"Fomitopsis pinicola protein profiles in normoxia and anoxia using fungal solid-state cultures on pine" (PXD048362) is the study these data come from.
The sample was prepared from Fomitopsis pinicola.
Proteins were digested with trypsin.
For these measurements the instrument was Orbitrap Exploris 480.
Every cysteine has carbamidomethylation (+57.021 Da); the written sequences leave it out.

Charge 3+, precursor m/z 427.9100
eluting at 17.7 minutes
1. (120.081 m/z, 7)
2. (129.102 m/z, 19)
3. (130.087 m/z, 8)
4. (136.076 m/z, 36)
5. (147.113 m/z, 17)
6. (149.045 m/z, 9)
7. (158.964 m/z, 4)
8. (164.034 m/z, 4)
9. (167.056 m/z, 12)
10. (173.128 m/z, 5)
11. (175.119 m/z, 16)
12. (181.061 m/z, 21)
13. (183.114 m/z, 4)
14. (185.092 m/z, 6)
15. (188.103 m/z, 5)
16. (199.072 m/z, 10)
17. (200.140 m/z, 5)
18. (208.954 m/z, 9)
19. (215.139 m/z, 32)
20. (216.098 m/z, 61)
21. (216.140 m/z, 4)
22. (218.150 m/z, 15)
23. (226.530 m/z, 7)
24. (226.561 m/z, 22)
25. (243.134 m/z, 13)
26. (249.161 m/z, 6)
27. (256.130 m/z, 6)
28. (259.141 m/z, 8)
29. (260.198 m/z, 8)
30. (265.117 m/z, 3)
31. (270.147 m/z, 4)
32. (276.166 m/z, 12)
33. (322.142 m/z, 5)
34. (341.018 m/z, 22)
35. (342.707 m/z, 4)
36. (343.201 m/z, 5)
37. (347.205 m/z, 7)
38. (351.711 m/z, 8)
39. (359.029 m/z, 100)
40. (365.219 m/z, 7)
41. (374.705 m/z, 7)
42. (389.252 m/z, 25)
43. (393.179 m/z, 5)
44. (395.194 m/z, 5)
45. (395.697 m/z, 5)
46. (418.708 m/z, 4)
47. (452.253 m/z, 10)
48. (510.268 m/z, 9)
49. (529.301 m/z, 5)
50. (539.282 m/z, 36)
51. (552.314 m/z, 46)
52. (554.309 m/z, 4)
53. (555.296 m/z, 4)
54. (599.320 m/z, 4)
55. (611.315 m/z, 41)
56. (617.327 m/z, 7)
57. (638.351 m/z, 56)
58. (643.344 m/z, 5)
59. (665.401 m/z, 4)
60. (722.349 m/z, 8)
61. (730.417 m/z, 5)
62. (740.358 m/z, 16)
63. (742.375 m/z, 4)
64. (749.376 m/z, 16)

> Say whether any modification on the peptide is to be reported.
None.

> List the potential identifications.
KKDGTSIYLTR
Confidence in the match: 99%

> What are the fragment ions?
175.119 = y1, 276.166 = y2, 389.252 = y3, 552.314 = y4, 665.401 = y5, 129.102 = b2++, 617.327 = b6, 730.417 = b7, 554.309 = b10++, 259.141 = y2-NH3, 599.320 = b6-H2O, 136.076 = imm. Y

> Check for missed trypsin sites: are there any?
2 missed: after K1 and K2.

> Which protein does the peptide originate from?
arginine--tRNA ligase (DAEQUDRAFT_725965, A0A165QVC7, Daedalea quercina), residues 305 to 315 (shared; other genes: 1).

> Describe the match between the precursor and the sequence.
The calculated value is m/z 427.9102, and the resulting error is -0.5 ppm.

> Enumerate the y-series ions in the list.
y1, y2, y3, y4 and y5.